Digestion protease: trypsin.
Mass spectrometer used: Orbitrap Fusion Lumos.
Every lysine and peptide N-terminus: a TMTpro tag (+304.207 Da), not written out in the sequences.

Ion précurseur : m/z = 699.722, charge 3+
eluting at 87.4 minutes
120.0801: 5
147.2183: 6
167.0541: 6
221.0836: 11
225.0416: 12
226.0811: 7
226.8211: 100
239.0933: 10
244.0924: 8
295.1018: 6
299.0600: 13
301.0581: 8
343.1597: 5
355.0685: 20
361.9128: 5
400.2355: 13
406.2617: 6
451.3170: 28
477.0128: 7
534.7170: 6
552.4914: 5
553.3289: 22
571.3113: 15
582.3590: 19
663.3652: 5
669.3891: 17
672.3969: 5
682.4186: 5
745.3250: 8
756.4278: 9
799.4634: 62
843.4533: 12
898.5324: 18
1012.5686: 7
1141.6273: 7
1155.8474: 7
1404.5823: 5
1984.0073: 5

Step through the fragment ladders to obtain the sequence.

With m/z 699.722 and charge 3+, the precursor has a neutral mass of 2096.144 Da.

The y series goes from the C-terminus, and its starting value is water plus a proton (19.018):
y1 451.3170: +432.2992 = K(+304.21)
y2 582.3590: +131.0420 = M
y3 669.3891: +87.0301 = S
y4 756.4278: +87.0387 = S
y5 843.4533: +87.0255 = S
Remaining mass between the last y ion and MH+: 1253.70 = an unassigned stretch

The b ions, taken from the N-terminus, build up from a proton (1.007):
b1 406.2617: +405.2544 = T with the terminal +304.21
b2 553.3289: +147.0672 = F
b4 799.4634: +246.1345 = a mass that would fit F + V
b5 898.5324: +99.0690 = V
b6 1012.5686: +114.0362 = N
b7 1141.6273: +129.0587 = E

The complement of y 843.4533 lies 113.08 from b 1141.6273: L/I

What the steps support is TF<gap 246.1345>VNELSSSMK; they leave the rest open. Any L could be I.

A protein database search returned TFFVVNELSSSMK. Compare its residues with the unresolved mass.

246.1345 Da is FV, whose residues add up to 246.137.
The peptide's calculated mass is 2096.147 Da.

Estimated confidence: almost certain
Assignments: 120.08 imm. F | 226.08 internal NE-18 | 244.09 internal NE | 343.16 internal VNE | 406.26 b1 | 451.32 y1 | 553.33 b2 | 582.36 y2 | 669.39 y3 | 672.40 a3 | 756.43 y4 | 799.46 b4 | 843.45 y5 | 898.53 b5 | 1012.57 b6 | 1141.63 b7